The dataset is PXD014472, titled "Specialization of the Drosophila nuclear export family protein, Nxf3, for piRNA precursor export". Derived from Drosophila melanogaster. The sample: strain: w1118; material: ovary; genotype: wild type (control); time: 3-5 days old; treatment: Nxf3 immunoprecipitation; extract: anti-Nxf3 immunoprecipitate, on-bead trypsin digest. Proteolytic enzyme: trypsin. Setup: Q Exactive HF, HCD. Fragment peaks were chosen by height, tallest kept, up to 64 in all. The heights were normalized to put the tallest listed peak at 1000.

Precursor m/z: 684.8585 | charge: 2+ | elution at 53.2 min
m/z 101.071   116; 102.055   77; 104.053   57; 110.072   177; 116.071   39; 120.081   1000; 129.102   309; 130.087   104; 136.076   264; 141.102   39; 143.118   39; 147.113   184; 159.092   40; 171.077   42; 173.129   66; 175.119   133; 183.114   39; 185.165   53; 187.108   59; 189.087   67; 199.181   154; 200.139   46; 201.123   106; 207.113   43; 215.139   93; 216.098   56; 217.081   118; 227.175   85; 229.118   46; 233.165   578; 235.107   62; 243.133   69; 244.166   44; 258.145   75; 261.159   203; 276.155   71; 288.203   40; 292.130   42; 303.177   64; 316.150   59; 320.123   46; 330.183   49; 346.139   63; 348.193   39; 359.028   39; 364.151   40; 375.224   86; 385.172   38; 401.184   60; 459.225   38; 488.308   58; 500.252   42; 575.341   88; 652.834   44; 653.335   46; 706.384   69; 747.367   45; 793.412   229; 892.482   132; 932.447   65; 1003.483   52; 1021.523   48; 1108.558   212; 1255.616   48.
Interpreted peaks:
m/z 147.113: y1 +K
m/z 276.155: y2 +E
m/z 375.224: y3 +V
m/z 488.308: y4 +L
m/z 575.341: y5 +S
m/z 706.384: y6 +M
m/z 793.412: y7 +S
m/z 892.482: y8 +V
m/z 1021.523: y9 +E
m/z 1108.558: y10 +S
m/z 1255.616: y11 +F
m/z 261.159: b2 +IF
m/z 348.193: b3 +S
m/z 129.102: y1-18
m/z 130.087: y1-17
m/z 258.145: y2-18
m/z 330.183: b3-18
m/z 459.225: b4-18
m/z 233.165: a2
m/z 173.129: internal-SL-28
m/z 183.114: internal-SL-18
m/z 187.108: internal-VS
m/z 189.087: internal-SE-28
m/z 201.123: internal-SL
m/z 207.113: internal-FS-28
m/z 217.081: internal-SE
m/z 229.118: internal-EV
m/z 235.107: internal-FS
m/z 316.150: internal-SEV
m/z 346.139: internal-FSE-18
m/z 364.151: internal-FSE
m/z 102.055: immonium E
m/z 104.053: immonium M
m/z 120.081: immonium F
Proposed sequence: IFSEVSMSLVEK (prob. 99%)
Calculated monoisotopic mass: 1367.7007 Da | Matched intensity: 68% | Cleavages seen: 11 of 11 | Order not shown by the fragments: none